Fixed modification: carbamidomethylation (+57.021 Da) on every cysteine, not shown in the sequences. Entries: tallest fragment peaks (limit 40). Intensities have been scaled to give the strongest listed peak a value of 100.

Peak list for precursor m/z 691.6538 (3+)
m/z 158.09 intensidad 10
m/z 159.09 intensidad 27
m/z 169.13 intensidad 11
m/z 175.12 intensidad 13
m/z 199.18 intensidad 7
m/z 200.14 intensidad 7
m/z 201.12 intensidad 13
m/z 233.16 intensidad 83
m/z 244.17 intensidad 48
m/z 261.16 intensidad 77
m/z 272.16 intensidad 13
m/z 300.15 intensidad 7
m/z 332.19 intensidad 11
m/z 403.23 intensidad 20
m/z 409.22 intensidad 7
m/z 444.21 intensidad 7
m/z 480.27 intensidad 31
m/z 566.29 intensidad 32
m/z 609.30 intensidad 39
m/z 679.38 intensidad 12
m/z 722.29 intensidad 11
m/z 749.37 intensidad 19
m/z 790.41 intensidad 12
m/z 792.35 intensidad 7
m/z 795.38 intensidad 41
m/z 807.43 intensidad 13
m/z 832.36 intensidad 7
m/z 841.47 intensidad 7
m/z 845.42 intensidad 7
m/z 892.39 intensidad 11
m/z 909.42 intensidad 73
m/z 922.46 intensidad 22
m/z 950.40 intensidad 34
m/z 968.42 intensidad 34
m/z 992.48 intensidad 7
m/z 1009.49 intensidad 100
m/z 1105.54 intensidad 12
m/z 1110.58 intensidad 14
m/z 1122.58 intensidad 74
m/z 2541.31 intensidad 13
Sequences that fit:
* EEMVHNIDPVNWEAAYR [90%]
Modifications: none | Precursor error: -1.3 ppm | Share of listed intensity explained: 31% | Cleavages seen: 6 of 16 | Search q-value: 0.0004 | Protein's organism: Nematostella vectensis | Order not fixed by the main ion series: E1-D8, P9-V10, E13-A14, A15-Y16
Assigned peaks: y7 909.42, y6 795.38, y5 609.30, b8-H2O 950.40, b8 968.42, imm(W) 159.09, y1 175.12, y9 1105.54, b6-H2O 722.29, y7-NH3 892.39, y1-NH3 158.09, y3 409.22

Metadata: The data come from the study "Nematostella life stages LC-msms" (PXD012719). Sample from Nematostella vectensis. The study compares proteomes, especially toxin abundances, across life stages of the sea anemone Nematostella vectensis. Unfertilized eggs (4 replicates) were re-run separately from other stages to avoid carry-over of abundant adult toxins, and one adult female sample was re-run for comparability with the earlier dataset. Peptides were generated by digestion with trypsin. The mass spectrometer was Q Exactive. Fragment peaks have been charge-reduced to 1+ wherever their charge could be determined.